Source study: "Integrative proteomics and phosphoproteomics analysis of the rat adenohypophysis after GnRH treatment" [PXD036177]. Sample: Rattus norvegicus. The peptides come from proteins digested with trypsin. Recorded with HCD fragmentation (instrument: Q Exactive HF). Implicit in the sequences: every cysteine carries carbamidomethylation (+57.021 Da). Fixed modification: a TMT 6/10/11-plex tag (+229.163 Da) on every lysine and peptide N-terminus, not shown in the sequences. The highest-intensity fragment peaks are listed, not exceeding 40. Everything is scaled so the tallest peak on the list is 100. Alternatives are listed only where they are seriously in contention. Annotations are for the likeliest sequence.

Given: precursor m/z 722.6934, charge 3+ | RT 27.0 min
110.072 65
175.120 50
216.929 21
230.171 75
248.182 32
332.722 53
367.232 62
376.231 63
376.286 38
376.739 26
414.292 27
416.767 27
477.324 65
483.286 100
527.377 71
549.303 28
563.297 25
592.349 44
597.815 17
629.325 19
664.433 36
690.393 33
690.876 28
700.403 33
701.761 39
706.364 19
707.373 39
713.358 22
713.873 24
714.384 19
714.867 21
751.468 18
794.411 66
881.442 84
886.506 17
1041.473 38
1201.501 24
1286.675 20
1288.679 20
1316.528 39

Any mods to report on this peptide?
The answer is no.

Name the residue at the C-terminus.
K (lysine).

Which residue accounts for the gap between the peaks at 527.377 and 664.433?
Gap 137.056: histidine (H), residue mass 137.059.

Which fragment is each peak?
483.29 = b7++; 881.44 = y6; 230.17 = whole tag; 527.38 = b3; 794.41 = y5; 110.07 = immonium H; 477.32 = y2; 367.23 = b5-H2O++; 332.72 = b4++; 592.35 = y3; 1316.53 = y9; 707.37 = y4; 1041.47 = y7; 664.43 = b4; 416.77 = b6-H2O++; 414.29 = b2; 563.30 = b8++; 1201.50 = y8; 751.47 = b5

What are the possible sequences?
* AILHSVDCCSSDDTK	0.99

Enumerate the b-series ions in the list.
b2, b3, b4, b5, b7 and b8.